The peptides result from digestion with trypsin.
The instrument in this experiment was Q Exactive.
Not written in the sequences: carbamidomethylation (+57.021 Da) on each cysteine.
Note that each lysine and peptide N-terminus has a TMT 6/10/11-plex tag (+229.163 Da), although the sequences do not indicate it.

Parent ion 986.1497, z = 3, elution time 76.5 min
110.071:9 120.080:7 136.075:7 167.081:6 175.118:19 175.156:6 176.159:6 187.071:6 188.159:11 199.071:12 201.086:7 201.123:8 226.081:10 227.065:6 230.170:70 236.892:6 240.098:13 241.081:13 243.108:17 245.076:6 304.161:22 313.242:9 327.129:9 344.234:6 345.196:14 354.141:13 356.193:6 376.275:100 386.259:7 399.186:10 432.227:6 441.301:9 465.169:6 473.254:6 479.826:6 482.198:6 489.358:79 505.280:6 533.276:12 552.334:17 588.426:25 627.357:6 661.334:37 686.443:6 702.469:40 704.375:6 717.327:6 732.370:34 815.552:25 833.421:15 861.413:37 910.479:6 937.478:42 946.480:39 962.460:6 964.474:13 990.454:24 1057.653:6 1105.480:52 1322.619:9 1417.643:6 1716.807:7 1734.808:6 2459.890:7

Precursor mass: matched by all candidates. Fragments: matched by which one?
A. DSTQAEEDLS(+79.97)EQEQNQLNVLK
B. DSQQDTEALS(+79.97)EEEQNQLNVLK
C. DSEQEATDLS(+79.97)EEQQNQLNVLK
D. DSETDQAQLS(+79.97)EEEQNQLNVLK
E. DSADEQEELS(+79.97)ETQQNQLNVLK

Which one? A, DSTQAEEDLS(+79.97)EQEQNQLNVLK. Series b and y, matched ions: 14 for A, 8 for B, 10 for C, 8 for D and 8 for E.

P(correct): 90%
Ions assigned: 201.086 internal AE, 227.065 internal ED-H2O, 230.170 intact tag, 243.108 internal QN, 245.076 internal ED, 345.196 b1, 356.193 internal NQL, 376.275 y1, 432.227 b2, 489.358 y2, 505.280 a3, 533.276 b3, 588.426 y3, 661.334 b4, 702.469 y4, 704.375 a5, 732.370 b5, 815.552 y5, 833.421 a6, 861.413 b6, 962.460 a7, 990.454 b7, 1057.653 y7, 1105.480 b8